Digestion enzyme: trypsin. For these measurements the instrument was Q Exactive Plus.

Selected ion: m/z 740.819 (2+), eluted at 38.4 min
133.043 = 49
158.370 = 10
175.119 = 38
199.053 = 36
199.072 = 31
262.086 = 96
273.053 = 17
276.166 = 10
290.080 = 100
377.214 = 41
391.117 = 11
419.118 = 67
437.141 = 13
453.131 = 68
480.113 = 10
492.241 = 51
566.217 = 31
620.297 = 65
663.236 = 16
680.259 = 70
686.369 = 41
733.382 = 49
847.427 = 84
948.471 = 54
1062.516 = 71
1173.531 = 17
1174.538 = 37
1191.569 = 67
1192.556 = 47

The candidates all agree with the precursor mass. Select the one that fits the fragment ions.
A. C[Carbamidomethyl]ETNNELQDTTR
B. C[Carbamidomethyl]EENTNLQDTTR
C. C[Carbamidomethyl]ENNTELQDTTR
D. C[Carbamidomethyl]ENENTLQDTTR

Which one? B, C[Carbamidomethyl]EENTNLQDTTR.

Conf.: 0.99
Assignments: b2 at 290.08, a2 at 262.09, y7 at 847.43, y9 at 1062.52, b3 at 419.12, y5 at 620.30, y8 at 948.47, y4 at 492.24, y6 at 733.38, a1 at 133.04, y3 at 377.21, y1 at 175.12, y10-NH3 at 1174.54, y2 at 276.17